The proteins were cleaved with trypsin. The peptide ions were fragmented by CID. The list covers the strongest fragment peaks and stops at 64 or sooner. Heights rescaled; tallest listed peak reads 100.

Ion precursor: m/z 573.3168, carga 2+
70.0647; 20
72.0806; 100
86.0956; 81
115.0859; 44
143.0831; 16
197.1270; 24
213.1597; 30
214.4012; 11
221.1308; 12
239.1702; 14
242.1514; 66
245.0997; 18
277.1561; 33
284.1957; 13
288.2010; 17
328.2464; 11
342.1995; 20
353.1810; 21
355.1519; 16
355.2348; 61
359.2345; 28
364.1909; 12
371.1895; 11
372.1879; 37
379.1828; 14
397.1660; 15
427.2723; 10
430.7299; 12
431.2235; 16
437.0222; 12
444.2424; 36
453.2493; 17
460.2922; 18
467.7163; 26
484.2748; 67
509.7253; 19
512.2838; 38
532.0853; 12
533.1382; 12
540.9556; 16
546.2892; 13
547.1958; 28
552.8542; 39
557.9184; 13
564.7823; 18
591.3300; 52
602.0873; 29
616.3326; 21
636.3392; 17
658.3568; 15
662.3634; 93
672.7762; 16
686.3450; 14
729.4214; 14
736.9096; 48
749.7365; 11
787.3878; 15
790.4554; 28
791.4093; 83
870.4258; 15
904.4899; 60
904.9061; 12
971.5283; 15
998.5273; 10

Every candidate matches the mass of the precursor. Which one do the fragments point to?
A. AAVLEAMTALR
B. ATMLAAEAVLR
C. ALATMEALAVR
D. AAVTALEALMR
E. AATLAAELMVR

Choice A (AAVLEAMTALR). Totals of matched b and y ions: 14 for A, 3 for B, 1 for C, 4 for D and 2 for E.

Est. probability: 99%
Peaks accounted for: 72.0806 = immonium V | 86.0956 = immonium L/I | 115.0859 = a2+ | 143.0831 = b2+ | 213.1597 = VL internal | 242.1514 = b3+ | 284.1957 = AVL internal | 288.2010 = y2+ | 342.1995 = VLE internal | 355.2348 = b4+ | 359.2345 = y3+ | 444.2424 = y8-NH3++ | 460.2922 = y4+ | 484.2748 = b5+ | 591.3300 = y5+ | 658.3568 = a7+ | 662.3634 = y6+ | 686.3450 = b7+ | 787.3878 = b8+ | 791.4093 = y7+ | 904.4899 = y8+ | 971.5283 = b10+